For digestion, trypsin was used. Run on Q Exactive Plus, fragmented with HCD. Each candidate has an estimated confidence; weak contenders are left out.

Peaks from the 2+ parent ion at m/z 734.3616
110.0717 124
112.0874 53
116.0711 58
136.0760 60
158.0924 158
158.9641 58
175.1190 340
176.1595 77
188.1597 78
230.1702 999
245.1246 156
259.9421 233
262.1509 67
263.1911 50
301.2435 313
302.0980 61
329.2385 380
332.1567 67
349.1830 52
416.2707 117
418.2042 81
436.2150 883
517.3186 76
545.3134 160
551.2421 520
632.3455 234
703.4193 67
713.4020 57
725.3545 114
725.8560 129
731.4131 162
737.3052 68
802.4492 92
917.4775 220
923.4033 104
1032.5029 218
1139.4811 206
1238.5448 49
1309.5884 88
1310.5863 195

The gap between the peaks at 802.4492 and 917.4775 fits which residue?
Measured gap 115.0283 versus residue mass 115.0269: a match to aspartate (D).

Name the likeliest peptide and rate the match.
(tmt)-VSESVADDSSSR
Confidence: highly likely

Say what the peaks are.
112.09 imm. R-NH3 | 158.09 y1-NH3 | 175.12 y1 | 230.17 tag ion | 245.12 y2-NH3 | 262.15 y2 | 301.24 a1 | 302.10 int ADD | 329.24 b1 | 332.16 y3-NH3 | 349.18 y3 | 416.27 b2 | 418.20 y4-H2O | 436.22 y4 | 517.32 a3 | 545.31 b3 | 551.24 y5 | 632.35 b4 | 703.42 a5 | 713.40 b5-H2O | 725.35 precursor-H2O²⁺ | 725.86 precursor-H2O²⁺ iso1 | 731.41 b5 | 737.31 y7 | 802.45 b6 | 917.48 b7 | 923.40 y9 | 1032.50 b8 | 1139.48 y11

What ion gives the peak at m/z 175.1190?
The annotation at m/z 175.1190 is y1, which stands for the last residue (R), charge 1+.

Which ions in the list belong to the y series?
y1, y2, y3, y4, y5, y7, y9 and y11.

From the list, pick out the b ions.
b1, b2, b3, b4, b5, b6, b7 and b8.